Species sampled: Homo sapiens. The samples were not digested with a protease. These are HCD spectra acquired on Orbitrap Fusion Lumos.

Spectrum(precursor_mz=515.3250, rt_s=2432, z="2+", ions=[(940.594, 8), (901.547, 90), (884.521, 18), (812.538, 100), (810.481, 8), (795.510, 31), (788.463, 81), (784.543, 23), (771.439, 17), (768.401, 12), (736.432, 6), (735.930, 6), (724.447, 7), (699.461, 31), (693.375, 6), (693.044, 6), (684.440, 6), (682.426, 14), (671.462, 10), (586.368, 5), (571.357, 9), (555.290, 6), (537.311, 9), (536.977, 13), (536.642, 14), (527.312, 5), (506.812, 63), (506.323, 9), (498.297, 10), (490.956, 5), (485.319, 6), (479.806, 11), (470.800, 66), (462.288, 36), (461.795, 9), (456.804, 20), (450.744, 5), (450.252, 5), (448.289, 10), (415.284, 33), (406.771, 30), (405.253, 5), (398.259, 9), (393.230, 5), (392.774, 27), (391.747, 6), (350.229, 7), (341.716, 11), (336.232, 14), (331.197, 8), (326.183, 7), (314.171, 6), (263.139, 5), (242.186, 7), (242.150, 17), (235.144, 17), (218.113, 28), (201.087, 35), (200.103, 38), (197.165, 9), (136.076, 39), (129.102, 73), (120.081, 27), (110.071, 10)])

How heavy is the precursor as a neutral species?
Subtract 1.00728 from the m/z and multiply the result by 2: 1028.635 Da.

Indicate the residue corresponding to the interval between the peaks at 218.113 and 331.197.
Peak-to-peak difference 113.084; matches leucine or isoleucine (L/I), residue mass 113.084.

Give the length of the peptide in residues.
A total of 9 residues.

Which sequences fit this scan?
{"KLSRTILQA": 0.99}

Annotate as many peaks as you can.
y2 +QA at 218.113 | y3 +L at 331.197 | y7 at 788.463 | y8 +L at 901.547 | b2 +KL at 242.186 | b4 +SR at 485.319 | b5 +T at 586.368 | b6 2+ +I at 350.229 | b7 +L at 812.538 | b7 2+ at 406.771 | b8 +Q at 940.594 | b8 2+ at 470.800 | y2-H2O at 200.103 | y2-NH3 at 201.087 | y3-NH3 at 314.171 | y7-NH3 at 771.439 | y8-NH3 at 884.521 | b6-NH3 at 682.426 | b6-NH3 2+ at 341.716 | b7-NH3 at 795.510 | b7-NH3 2+ at 398.259 | b8-H2O 2+ at 461.795 | b8-NH3 2+ at 462.288 | a7 at 784.543 | parent-H2O 2+ at 506.323 | parent-NH3 2+ at 506.812 | internal-LQ at 242.150

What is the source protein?
Intermembrane lipid transfer protein VPS13C (VPS13C, Q709C8), residues 1815 to 1823.

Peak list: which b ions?
b2, b4, b5, b6, b7 and b8.

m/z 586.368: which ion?
m/z: 586.368 | Ion: b5 | Description: the first 5 residues (KLSRT), charge 1+